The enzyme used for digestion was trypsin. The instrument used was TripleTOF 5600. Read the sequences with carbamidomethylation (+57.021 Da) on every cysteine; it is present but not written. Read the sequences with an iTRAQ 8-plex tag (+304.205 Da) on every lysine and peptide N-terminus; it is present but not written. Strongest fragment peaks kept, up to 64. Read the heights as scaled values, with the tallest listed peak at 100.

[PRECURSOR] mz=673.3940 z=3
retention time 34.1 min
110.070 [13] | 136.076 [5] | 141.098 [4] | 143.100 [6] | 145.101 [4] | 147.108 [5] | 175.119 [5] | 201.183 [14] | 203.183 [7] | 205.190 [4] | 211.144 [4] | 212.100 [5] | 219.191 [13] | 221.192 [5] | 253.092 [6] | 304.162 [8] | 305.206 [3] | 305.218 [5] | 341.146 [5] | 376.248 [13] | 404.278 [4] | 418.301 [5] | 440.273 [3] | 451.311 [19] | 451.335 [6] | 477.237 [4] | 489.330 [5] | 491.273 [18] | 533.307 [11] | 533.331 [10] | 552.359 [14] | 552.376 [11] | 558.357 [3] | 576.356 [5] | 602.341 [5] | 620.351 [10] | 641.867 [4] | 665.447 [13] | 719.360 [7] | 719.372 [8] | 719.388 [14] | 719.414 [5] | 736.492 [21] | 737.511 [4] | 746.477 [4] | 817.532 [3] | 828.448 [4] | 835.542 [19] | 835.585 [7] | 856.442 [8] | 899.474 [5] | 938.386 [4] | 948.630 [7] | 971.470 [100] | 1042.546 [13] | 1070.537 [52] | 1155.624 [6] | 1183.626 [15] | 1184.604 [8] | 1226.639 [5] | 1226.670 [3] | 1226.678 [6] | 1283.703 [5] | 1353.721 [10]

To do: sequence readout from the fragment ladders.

A neutral mass of 2017.160 Da follows from the precursor at m/z 673.3940 with charge 3+.

y ladder, read from the C-terminal end, beginning with water plus a proton (19.018):
y1 451.311: +432.293 = K(+304.21)
y2 552.359: +101.048 = T
y3 665.447: +113.088 = L/I
y4 736.492: +71.045 = A
y5 835.542: +99.050 = V
y6 948.630: +113.088 = L/I
Beyond the last y ion, up to the whole peptide (MH+): 1069.54 = an unread stretch

Start at 1.007 (a proton) and follow the b series from the N-terminus:
b1 376.248: +375.241 = A with the terminal +304.21
b2 491.273: +115.025 = perhaps D
b4 719.388: +228.115 = possibly D + L/I, or E + V (order not shown)
b5 856.442: +137.054 = H
b6 971.470: +115.028 = D
b7 1070.537: +99.067 = V
b8 1183.626: +113.089 = L/I
b10 1353.721: +170.095 = possibly A + V, or G + L/I (order not shown)
Spacing between the final b ion and MH+ minus water: 646.44 = an unread stretch

Reading, N- to C-terminus: A(115.025 Da)(228.115 Da)HDVLVALTK (unresolved stretches are given as masses). I and L are not distinguished.

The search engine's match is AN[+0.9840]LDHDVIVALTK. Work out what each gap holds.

Gap 115.025 -> N[+0.9840] (115.027)
Gap 228.115 -> LD (228.111)
Its calculated mass is 2017.167 Da, and the precursor gives 2017.160.

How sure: confident, 99%
Peak labels:
110.070 → imm H
253.092 → internal DH
376.248 → b1
451.311 → y1
477.237 → b6-H2O++
491.273 → b2
552.359 → y2
576.356 → a3
665.447 → y3
719.388 → b4
736.492 → y4
817.532 → y5-H2O
828.448 → a5
835.542 → y5
856.442 → b5
948.630 → y6
971.470 → b6
1042.546 → a7
1070.537 → b7
1155.624 → a8
1183.626 → b8
1353.721 → b10